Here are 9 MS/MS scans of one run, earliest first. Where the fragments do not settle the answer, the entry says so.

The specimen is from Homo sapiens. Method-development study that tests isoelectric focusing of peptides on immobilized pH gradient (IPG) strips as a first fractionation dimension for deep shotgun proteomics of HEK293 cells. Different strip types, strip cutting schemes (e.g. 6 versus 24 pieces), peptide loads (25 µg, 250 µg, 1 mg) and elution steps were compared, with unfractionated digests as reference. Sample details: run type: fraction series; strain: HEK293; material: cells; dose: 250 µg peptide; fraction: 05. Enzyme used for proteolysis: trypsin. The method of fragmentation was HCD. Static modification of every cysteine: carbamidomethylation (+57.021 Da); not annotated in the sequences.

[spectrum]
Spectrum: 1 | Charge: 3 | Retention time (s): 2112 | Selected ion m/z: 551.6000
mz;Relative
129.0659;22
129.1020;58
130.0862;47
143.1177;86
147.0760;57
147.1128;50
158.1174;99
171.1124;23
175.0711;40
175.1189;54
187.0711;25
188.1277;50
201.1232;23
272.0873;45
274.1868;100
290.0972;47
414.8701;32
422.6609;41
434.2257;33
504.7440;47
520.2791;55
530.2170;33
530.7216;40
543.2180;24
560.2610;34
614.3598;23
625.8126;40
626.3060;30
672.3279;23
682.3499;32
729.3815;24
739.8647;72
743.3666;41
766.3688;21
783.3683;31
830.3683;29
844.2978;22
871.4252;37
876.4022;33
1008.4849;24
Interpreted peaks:
147.1128	y1 +K
434.2257	y4 +TGE
672.3279	y6 +TH
743.3666	y7 +A
871.4252	y8 +Q
1008.4849	y9 +H
504.7440	y9²⁺
625.8126	y11²⁺ +IQ[+0.9840]
682.3499	y12²⁺ +L
739.8647	y13²⁺ +D
175.0711	b2 +SS
290.0972	b3 +D
129.1020	y1-H2O
130.0862	y1-NH3
560.2610	y10-H2O²⁺
272.0873	b3-H2O
147.0760	a2
187.0711	int GE
What it could be:
1. SSDLIQ[+0.9840]HQATHTGEK [confident]

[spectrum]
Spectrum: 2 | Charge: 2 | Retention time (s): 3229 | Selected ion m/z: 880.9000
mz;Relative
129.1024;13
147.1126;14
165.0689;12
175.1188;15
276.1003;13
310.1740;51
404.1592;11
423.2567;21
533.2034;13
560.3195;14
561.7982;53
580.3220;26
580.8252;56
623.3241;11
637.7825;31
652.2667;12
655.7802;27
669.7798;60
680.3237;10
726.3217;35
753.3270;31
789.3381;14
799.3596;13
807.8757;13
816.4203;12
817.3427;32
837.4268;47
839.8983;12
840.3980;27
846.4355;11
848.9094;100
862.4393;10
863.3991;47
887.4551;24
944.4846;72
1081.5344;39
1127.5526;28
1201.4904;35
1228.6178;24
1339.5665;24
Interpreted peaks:
147.1126	y1 +K
310.1740	y2 +Y
423.2567	y3 +I
560.3195	y4 +H
887.4551	y7 +PTE
944.4846	y8 +G
1081.5344	y9 +H
1228.6178	y10 +F
276.1003	b2 +M[+15.9949]Q
404.1592	b3 +Q
533.2034	b4 +E
1201.4904	b10
669.7798	b11²⁺ +H
726.3217	b12²⁺ +I
129.1024	y1-H2O
753.3270	b6-CH4SO
848.9094	precursor-CH4SO²⁺
What it could be:
1. M[+15.9949]QQEFHGPTEHIYK [confident]

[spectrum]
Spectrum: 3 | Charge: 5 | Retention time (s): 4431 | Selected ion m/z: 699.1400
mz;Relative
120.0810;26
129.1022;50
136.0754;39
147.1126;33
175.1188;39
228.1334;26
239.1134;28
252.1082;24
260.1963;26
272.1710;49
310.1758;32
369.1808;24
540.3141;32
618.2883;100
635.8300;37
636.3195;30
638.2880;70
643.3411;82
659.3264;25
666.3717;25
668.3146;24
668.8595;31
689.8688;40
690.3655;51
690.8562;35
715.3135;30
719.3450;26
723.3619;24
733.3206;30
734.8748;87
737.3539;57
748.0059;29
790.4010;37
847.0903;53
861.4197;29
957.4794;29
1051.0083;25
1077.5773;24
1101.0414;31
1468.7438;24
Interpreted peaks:
175.1188	y1 +R
272.1710	y2 +P
643.3411	y5 +PHH
790.4010	y6 +F
1468.7438	y13
734.8748	y13²⁺
957.4794	y17²⁺
1101.0414	y20²⁺ +TGE
847.0903	y24³⁺
239.1134	b2 +TH
638.2880	b7
737.3539	b8 +V
369.1808	b8²⁺
719.3450	b8-H2O
120.0810	imm F
What it could be:
1. THTSGPGVQ[+0.9840]SPGLATGESTEKPPQGEVAFPHHPR [possible]
2. THTSGPGVQSPGLATGESTEKPPQGEVAFPHHPR selected as M+1 [unlikely]
A deamidated peptide is hard to tell from a heavier isotope of the unmodified one.

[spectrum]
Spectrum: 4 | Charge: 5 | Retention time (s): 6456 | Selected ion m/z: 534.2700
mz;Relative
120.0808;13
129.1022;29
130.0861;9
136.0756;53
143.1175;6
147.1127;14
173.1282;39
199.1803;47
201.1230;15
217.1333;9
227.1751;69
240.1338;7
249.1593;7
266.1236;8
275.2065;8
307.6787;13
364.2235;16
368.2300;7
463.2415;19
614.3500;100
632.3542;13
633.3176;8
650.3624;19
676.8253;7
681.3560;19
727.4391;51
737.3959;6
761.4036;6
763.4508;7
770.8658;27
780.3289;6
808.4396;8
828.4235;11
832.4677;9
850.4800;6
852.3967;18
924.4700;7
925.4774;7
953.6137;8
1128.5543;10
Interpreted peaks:
147.1127	y1 +K
275.2065	y2 +K
632.3542	y5 +EEV
761.4036	y6 +E
924.4700	y7 +Y
1128.5543	y9 +GF
633.3176	y10²⁺ +H
676.8253	y11²⁺ +S
770.8658	y13²⁺ +ST
852.3967	y14²⁺ +Y
227.1751	b2 +LL
650.3624	b6
763.4508	b7 +L
850.4800	b8 +S
129.1022	y1-H2O
130.0861	y1-NH3
614.3500	y5-H2O
307.6787	y5-H2O²⁺
832.4677	b8-H2O
199.1803	a2
173.1282	int LS-CO
201.1230	int LS
266.1236	int HQ
120.0808	imm F
136.0756	imm Y
925.4774	y7+i
What it could be:
1. LLHQTGLSLYSTSHGFYEEEVKK selected as M+1 [probable]

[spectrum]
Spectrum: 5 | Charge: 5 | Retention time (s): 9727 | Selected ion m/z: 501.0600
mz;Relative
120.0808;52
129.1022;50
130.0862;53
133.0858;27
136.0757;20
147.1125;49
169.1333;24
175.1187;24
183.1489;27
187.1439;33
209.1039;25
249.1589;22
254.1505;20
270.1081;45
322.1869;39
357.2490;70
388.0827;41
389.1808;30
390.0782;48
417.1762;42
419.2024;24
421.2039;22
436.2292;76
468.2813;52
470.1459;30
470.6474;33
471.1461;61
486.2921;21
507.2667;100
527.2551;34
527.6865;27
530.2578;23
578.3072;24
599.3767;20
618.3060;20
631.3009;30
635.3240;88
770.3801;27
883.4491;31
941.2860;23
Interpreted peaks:
147.1125	y1 +K
357.2490	y3 +PL
486.2921	y4 +E
599.3767	y5 +I
322.1869	y8³⁺ +LN[+0.9840]H
270.1081	b3 +PGD
417.1762	b4 +F
530.2578	b5 +I
527.2551	b10²⁺
631.3009	b12²⁺ +AH
421.2039	b12³⁺
129.1022	y1-H2O
130.0862	y1-NH3
468.2813	y4-H2O
389.1808	a4
120.0808	imm F
136.0757	imm Y
What it could be:
1. PGDFIHTLGDAHIYLN[+0.9840]HIEPLK [probable]

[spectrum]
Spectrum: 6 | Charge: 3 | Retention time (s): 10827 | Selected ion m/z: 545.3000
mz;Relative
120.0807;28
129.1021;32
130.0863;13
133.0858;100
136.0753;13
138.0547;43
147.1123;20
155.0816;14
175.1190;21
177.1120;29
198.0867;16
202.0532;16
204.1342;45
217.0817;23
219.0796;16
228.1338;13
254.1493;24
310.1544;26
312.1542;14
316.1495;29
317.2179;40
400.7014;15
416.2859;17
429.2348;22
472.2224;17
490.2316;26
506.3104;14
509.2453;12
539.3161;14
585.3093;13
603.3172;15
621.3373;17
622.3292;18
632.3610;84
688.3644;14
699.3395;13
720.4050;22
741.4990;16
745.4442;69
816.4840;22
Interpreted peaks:
147.1123	y1 +K
204.1342	y2 +G
317.2179	y3 +I
416.2859	y4 +V
632.3610	y6 +SE
745.4442	y7 +I
816.4840	y8 +A
219.0796	b2 +AM[+15.9949]
490.2316	b5 +GTL
603.3172	b6 +L
129.1021	y1-H2O
130.0863	y1-NH3
155.0816	b2-CH4SO
472.2224	b5-H2O
539.3161	b6-CH4SO
585.3093	b6-H2O
217.0817	int SE
228.1338	int LN
316.1495	int SEV
429.2348	int ISEV
What it could be:
1. AM[+15.9949]GTLLNTAISEVIGK [probable]

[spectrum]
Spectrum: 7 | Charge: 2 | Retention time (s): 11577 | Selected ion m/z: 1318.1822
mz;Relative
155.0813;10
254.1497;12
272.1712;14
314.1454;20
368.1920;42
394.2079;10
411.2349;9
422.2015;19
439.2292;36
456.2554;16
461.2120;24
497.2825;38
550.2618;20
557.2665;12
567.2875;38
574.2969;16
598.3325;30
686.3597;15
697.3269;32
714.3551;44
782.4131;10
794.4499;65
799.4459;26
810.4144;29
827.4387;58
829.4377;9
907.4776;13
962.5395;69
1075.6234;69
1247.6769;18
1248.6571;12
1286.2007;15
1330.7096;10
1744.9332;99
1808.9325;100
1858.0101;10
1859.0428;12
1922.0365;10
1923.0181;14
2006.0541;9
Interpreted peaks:
272.1712	y2 +PR
497.2825	y4 +PQ
598.3325	y5 +T
794.4499	y7 +PV
962.5395	y9 +PA
1075.6234	y10 +L
1247.6769	y12 +GD
1808.9325	y17
155.0813	b2 +PG
254.1497	b3 +V
368.1920	b4 +N
439.2292	b5 +A
567.2875	b6 +Q
714.3551	b7 +F
827.4387	b8 +L
1330.7096	y13-CH4SO
1744.9332	y17-CH4SO
1858.0101	y18-CH4SO
422.2015	b5-NH3
550.2618	b6-NH3
697.3269	b7-NH3
810.4144	b8-NH3
411.2349	a5
686.3597	a7
799.4459	a8
314.1454	int NAQ
461.2120	int NAQF
What it could be:
1. PGVNAQFLPGFLM[+15.9949]GDLPAPVTPQPR [confident]

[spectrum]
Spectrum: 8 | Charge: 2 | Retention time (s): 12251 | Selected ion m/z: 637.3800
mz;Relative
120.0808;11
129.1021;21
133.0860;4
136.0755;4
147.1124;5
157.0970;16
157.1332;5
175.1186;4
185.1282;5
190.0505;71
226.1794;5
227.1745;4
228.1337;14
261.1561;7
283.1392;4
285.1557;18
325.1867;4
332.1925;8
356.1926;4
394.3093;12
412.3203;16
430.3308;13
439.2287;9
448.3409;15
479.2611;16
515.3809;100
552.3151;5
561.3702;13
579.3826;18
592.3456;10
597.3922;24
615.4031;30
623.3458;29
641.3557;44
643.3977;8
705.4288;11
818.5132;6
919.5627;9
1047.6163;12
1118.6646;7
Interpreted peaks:
147.1124	y1 +K
261.1561	y2 +N
332.1925	y3 +A
479.2611	y4 +F
592.3456	y5 +I
705.4288	y6 +L
818.5132	y7 +L
919.5627	y8 +T
1047.6163	y10 +GA
1118.6646	y11 +A
129.1021	y1-H2O
120.0808	imm F
What it could be:
1. [+42.0106]-LAGATLLIFANK [probable]

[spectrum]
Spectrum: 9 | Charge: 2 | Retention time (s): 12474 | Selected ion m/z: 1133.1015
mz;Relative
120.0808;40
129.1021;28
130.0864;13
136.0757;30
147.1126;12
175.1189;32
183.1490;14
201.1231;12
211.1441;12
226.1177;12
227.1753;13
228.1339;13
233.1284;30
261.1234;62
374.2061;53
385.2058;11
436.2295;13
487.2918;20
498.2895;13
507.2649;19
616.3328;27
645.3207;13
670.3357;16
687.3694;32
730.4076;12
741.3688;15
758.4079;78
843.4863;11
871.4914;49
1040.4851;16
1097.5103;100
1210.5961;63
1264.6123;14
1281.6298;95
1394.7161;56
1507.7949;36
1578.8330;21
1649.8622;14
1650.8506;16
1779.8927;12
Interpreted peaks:
175.1189	y1 +R
436.2295	y3 +FN
507.2649	y4 +A
670.3357	y5 +Y
741.3688	y6 +A
1040.4851	y9 +NNA
1097.5103	y10 +G
1210.5961	y11 +L
1281.6298	y12 +A
1394.7161	y13 +I
1507.7949	y14 +L
1578.8330	y15 +A
1649.8622	y16 +A
261.1234	b2 +PY
374.2061	b3 +I
487.2918	b4 +L
616.3328	b5 +E
687.3694	b6 +A
758.4079	b7 +A
871.4914	b8 +L
1264.6123	y12-NH3
233.1284	a2
730.4076	a7
227.1753	int IL
385.2058	int LEAA
120.0808	imm F
136.0757	imm Y
What it could be:
1. PYILEAALIALGNNAAYAFNR [confident]